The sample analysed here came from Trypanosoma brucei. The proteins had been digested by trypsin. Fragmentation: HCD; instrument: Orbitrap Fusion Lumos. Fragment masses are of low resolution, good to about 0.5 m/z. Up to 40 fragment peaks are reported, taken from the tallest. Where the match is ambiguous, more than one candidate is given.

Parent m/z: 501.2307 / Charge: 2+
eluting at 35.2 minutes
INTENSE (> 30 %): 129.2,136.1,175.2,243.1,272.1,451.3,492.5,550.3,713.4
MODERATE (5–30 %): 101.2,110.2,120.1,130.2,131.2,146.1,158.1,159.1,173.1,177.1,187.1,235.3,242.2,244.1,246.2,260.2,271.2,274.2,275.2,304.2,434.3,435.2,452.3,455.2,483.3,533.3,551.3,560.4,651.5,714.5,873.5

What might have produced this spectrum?
QC[Carbamidomethyl]YVFER
Certainty: 99%
Competing matches: -

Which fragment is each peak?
[(175.2, "y1"), (304.2, "y2"), (451.3, "y3"), (550.3, "y4"), (713.4, "y5"), (873.5, "y6"), (158.1, "y1-NH3"), (271.2, "b2-H2O"), (272.1, "b2-NH3"), (101.2, "a1"), (434.3, "y3-NH3 or b3-H2O"), (533.3, "y4-NH3 or b4-H2O"), (492.5, "precursor-H2O++"), (120.1, "immonium F"), (136.1, "immonium Y"), (714.5, "y5 M+1")]

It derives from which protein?
Uncharacterized protein (Tb09.160.3050, Q38F97), residues 220 to 226.

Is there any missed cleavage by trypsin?
None.

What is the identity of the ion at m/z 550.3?
The annotation at m/z 550.3 is y4, which stands for the last 4 residues (VFER), charge 1+.